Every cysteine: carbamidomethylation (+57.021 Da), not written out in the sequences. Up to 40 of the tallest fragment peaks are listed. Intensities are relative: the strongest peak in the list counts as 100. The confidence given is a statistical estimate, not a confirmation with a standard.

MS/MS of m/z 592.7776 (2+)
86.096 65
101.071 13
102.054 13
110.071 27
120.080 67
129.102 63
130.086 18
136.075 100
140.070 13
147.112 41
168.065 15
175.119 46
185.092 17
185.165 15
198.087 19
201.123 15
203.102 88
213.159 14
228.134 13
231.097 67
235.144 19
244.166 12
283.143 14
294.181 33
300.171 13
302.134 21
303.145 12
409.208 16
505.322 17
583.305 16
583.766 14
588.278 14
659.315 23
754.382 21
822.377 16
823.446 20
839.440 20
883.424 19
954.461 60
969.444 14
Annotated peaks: 147.11 = y1 +K; 294.18 = y2 +F; 409.21 = y3 +D; 754.38 = y6 +TML; 883.42 = y7 +E; 954.46 = y8 +A; 231.10 = b2 +TE; 302.13 = b3 +A; 129.10 = y1-H2O; 130.09 = y1-NH3; 203.10 = a2; 86.10 = immonium L/I; 102.05 = immonium E; 120.08 = immonium F
Best candidate: TEAETMLDFK
Reliability: 99%
Close rivals: none found
Modifications: none; Elemental formula: C51H81N11O19S; Calculated monoisotopic mass: 1183.5431 Da; Bond coverage: 6 of 9; Observed mass: 1183.541 Da

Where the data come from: Source organism: Prevotella intermedia ATCC 25611 = DSM 20706. Conditions of this sample: strain: ATCC 25611; medium: brain-heart infusion and tryptic soy broth with hemin, vitamin K and cysteine; time: 24 h growth. Enzyme used for proteolysis: trypsin. Acquisition instrument: Orbitrap Fusion Lumos.